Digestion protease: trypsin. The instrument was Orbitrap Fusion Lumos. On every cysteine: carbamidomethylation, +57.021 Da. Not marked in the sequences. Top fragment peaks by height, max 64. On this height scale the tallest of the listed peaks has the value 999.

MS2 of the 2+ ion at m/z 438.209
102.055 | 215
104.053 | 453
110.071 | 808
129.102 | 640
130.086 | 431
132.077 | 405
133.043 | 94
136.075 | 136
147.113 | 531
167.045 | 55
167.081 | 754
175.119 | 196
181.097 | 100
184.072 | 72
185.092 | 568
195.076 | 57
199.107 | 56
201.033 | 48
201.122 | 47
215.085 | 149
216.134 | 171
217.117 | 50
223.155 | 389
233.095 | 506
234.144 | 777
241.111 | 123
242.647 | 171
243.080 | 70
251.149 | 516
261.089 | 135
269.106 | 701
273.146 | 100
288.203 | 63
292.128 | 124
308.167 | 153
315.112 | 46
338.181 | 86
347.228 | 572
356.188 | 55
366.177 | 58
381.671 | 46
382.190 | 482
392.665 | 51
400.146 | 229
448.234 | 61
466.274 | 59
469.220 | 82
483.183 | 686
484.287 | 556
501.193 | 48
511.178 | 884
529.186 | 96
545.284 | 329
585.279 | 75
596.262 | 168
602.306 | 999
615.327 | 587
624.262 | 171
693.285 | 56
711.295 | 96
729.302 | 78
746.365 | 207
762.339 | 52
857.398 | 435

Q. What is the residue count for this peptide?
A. The peptide has 7 residues.

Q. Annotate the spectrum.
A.
* 147.113 = y1
* 234.144 = y2
* 347.228 = y3
* 484.287 = y4
* 242.647 = y4++
* 615.327 = y5
* 308.167 = y5++
* 746.365 = y6
* 261.089 = b2
* 529.186 = b4
* 729.302 = b6
* 129.102 = y1-H2O
* 130.086 = y1-NH3
* 216.134 = y2-H2O
* 217.117 = y2-NH3
* 466.274 = y4-H2O
* 243.080 = b2-H2O
* 511.178 = b4-H2O
* 624.262 = b5-H2O
* 711.295 = b6-H2O
* 102.055 = a1
* 233.095 = a2
* 501.193 = a4
* 201.122 = internal IS
* 223.155 = internal HI-CO
* 241.111 = internal MH-CO
* 251.149 = internal HI
* 269.106 = internal MH
* 338.181 = internal HIS
* 382.190 = internal MHI
* 400.146 = internal MMH
* 469.220 = internal MHIS
* 104.053 = imm. M
* 110.071 = imm. H

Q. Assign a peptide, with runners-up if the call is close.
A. EMMHISK, 99%

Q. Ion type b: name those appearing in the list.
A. b2, b4 and b6.